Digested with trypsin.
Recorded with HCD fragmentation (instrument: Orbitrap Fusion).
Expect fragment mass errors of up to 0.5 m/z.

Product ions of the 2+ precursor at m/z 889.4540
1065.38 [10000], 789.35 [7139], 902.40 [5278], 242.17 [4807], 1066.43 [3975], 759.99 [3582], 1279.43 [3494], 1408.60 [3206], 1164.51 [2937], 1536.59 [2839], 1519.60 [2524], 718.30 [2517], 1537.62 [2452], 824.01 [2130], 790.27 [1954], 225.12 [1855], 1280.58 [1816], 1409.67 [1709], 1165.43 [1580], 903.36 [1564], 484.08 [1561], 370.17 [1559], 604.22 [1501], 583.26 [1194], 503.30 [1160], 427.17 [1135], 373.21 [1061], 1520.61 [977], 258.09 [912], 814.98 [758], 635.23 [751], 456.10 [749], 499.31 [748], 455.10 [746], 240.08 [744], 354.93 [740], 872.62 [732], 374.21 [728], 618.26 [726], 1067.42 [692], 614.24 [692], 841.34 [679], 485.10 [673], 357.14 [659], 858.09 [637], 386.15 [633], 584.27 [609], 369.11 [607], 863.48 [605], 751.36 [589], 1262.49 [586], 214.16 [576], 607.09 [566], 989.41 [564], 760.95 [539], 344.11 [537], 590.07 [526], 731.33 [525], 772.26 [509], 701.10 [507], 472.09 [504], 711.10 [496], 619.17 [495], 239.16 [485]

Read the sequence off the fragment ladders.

At charge 2+, a precursor m/z of 889.4540 gives a neutral mass of 1776.893 Da.

Start at 19.018 (water plus a proton) and follow the y series from the C-terminus:
y 503.30: +484.28 = a gap that this step does not resolve
y 604.22: +100.92 = T
y 718.30: +114.08 = N
y 789.35: +71.05 = A
y 902.40: +113.05 = L/I
y 1065.38: +162.98 = Y
y 1164.51: +99.13 = V
y 1279.43: +114.92 = D
y 1408.60: +129.17 = E
y 1536.59: +127.99 = K/Q
Taking the last y ion from MH+ leaves 241.31 = a gap that fits K/Q + L/I (order open)

From a start of one proton (1.007), the b ions read from the N-terminal end:
b 370.17: +369.16 = a gap that this step does not resolve
b 499.31: +129.14 = E
b 614.24: +114.93 = D
b 989.41: +375.17 = a gap that this step does not resolve

What the steps support is (241.31 Da)(K/Q)EDVYLANT(484.28 Da); they leave the rest open. I and L are not distinguished.

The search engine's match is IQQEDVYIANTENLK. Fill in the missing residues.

241.31 = IQ (calculated 241.143)
484.28 = ENLK (calculated 484.265)
Its calculated mass is 1776.889 Da, and the precursor gives 1776.893.

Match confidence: 0.99
Fragment matches: a2 = 214.16 | b2-NH3 = 225.12 | b2 or y2-H2O = 242.17 | y3-NH3 = 357.14 | b3 = 370.17 | y7-H2O²⁺ = 386.15 | b4 = 499.31 | y4 = 503.30 | y10²⁺ = 583.26 | y5 = 604.22 | b5 = 614.24 | y6 = 718.30 | y13-H2O²⁺ = 759.99 | y7-NH3 = 772.26 | y7 = 789.35 | y7 M+1 = 790.27 | y14-H2O²⁺ = 824.01 | y8 = 902.40 | y8 M+1 = 903.36 | b8 = 989.41 | y9 = 1065.38 | y9 M+1 = 1066.43 | y10 = 1164.51 | y10 M+1 = 1165.43 | y11-NH3 = 1262.49 | y11 = 1279.43 | y11 M+1 = 1280.58 | y12 = 1408.60 | y12 M+1 = 1409.67 | y13-NH3 = 1519.60 | y13-NH3 M+1 = 1520.61 | y13 = 1536.59 | y13 M+1 = 1537.62